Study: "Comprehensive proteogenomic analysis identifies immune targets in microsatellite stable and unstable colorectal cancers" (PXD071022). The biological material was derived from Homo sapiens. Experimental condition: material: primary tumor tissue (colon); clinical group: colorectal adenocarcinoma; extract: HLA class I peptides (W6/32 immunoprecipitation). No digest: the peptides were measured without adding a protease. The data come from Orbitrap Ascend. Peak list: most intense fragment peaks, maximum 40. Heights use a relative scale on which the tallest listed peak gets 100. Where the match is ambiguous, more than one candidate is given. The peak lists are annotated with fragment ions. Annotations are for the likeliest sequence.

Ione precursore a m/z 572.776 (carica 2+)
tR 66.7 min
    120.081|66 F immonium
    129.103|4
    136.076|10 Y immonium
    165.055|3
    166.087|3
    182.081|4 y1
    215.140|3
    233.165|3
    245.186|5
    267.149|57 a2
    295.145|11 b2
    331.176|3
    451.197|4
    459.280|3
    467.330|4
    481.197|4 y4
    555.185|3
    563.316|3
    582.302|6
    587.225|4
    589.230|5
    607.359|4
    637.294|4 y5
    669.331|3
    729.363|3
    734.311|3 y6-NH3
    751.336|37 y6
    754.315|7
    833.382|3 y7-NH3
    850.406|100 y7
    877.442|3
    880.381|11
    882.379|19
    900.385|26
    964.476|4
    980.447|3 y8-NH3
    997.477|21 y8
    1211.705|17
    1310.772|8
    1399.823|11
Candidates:
1. FFVNRPDSY (confidence 0.99)
Modified residues: none
Elemental formula: C54H73N13O15
Protein match: Polyphosphoinositide phosphatase (FIG4, Q92562)
Protein positions: 446-454
Measured neutral mass: 1143.537 Da